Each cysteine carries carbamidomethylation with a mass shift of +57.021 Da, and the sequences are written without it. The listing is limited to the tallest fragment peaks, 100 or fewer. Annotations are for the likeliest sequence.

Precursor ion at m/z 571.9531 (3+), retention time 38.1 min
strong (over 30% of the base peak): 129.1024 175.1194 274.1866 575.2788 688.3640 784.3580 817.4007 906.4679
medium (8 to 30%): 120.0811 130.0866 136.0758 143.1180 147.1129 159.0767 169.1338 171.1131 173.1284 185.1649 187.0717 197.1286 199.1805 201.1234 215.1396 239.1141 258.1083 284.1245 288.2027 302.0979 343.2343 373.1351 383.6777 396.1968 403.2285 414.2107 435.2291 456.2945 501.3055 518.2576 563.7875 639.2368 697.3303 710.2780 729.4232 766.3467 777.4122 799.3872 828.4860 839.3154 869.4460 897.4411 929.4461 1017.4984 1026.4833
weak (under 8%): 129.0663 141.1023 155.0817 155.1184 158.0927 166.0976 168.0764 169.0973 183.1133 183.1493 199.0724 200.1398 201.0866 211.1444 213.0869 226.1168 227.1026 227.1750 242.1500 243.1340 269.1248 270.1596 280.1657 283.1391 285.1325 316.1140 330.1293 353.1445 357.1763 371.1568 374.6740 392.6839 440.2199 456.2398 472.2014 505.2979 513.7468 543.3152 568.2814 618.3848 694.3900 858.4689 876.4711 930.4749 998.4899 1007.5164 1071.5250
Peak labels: 143.12 -> LG-CO internal; 155.08 -> PG internal; 158.09 -> y1-NH3; 159.08 -> GE-CO internal; 171.11 -> LG internal; 173.13 -> SL-CO internal; 175.12 -> y1; 183.11 -> SL-H2O internal; 187.07 -> GE internal; 201.12 -> SL internal; 215.14 -> LE-CO internal; 226.12 -> QP internal; 243.13 -> LE internal; 269.12 -> b2-NH3; 274.19 -> y2; 283.14 -> QPG internal; 284.12 -> PGE internal; 302.10 -> GDE internal; 371.16 -> PGES internal; 383.68 -> b7-H2O²⁺; 392.68 -> b7²⁺; 396.20 -> b3-H2O; 403.23 -> y3; 414.21 -> b3; 440.22 -> b8-H2O²⁺; 513.75 -> b9²⁺; 518.26 -> y4; 568.28 -> b5; 575.28 -> y5; 688.36 -> y6; 697.33 -> b6; 766.35 -> b7-H2O; 784.36 -> b7; 799.39 -> y7-H2O; 817.40 -> y7; 869.45 -> a8; 897.44 -> b8; 930.47 -> y8; 998.49 -> a9; 1026.48 -> b9
Candidate: ERQPGESLELGDEVR
Confidence: 99%
Formula: C70H116N22O28 | Theoretical neutral mass: 1712.8329 Da | Share of listed intensity explained: 54% | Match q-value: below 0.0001 | From protein: Trigger factor (MXAN_6153, Q1CZ89) | Organism: Myxococcus xanthus

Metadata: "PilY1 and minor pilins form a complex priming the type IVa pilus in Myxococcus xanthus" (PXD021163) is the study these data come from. Sample species: Myxococcus xanthus DK 1622. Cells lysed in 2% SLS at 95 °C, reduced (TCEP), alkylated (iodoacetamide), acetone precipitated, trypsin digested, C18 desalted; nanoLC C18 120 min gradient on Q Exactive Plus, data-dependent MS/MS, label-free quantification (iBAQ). Sample details: strain: DK1622 derivative. The digest was prepared with trypsin.